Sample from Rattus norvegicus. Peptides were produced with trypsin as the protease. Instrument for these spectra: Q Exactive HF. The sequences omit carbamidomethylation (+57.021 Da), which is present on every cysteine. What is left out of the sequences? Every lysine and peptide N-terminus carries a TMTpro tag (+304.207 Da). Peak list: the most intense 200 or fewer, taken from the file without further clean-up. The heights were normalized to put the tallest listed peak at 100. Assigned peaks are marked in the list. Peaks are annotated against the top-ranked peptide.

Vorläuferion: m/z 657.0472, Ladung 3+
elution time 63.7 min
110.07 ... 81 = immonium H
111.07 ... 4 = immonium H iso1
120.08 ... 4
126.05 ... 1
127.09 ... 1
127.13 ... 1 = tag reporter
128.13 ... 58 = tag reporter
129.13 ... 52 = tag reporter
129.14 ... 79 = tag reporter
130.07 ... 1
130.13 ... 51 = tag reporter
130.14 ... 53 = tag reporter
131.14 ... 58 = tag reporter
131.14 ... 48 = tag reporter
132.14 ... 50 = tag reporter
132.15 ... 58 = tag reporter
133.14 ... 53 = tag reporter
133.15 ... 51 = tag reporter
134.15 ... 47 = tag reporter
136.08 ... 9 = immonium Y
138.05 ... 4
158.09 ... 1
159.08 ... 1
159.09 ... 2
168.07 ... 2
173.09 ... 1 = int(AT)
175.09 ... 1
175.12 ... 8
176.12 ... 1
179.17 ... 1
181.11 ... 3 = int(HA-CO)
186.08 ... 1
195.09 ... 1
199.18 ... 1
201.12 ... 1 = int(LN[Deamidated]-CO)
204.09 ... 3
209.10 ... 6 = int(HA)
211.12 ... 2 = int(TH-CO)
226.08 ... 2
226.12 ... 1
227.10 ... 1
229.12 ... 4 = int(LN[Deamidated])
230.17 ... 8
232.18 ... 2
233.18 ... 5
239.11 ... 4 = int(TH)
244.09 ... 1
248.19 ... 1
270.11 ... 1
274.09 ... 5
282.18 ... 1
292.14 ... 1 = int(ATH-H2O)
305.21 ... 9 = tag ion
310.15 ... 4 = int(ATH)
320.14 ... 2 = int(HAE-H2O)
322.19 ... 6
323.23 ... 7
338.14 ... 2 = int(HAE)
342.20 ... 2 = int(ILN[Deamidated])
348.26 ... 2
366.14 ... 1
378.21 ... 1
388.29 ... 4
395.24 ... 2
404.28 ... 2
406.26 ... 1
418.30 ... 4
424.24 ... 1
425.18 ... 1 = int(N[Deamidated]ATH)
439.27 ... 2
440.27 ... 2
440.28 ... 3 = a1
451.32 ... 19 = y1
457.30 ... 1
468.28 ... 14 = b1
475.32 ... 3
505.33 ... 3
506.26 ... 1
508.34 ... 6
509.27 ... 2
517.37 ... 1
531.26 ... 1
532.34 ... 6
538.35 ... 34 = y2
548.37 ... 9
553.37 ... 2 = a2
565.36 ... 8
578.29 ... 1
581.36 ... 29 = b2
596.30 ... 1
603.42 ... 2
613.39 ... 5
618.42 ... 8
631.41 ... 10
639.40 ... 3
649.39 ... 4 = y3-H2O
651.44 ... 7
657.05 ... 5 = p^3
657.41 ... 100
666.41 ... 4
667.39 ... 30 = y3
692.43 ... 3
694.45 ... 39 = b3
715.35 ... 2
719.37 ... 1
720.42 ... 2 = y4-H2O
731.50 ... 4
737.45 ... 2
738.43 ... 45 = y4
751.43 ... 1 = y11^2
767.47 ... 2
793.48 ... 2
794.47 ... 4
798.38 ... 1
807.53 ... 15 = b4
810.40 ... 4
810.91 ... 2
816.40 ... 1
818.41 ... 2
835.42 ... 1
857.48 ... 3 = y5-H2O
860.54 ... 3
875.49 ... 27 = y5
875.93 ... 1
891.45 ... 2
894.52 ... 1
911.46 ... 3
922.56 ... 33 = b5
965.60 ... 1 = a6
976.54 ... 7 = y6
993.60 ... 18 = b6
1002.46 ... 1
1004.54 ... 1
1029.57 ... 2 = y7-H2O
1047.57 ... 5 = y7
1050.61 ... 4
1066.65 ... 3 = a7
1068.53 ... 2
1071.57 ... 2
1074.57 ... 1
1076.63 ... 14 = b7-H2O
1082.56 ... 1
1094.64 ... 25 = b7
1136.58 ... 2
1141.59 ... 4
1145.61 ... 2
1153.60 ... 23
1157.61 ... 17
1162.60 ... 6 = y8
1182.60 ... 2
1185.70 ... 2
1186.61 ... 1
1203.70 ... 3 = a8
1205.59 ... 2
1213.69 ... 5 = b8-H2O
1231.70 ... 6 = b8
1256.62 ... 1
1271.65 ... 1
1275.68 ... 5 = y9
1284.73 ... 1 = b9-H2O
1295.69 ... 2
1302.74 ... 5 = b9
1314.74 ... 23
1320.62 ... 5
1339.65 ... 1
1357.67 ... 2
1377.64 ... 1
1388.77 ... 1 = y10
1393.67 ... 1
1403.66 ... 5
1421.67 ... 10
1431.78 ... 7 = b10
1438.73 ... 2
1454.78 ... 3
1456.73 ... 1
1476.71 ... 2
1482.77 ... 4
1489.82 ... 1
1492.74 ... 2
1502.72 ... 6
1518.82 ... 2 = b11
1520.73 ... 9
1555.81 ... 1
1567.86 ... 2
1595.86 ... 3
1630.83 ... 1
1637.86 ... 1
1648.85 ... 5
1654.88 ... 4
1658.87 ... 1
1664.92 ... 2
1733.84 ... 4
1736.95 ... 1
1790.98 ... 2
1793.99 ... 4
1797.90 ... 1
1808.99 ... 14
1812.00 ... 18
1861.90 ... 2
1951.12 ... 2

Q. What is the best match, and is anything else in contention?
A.
1) YLILN[Deamidated]ATHAESK (confident)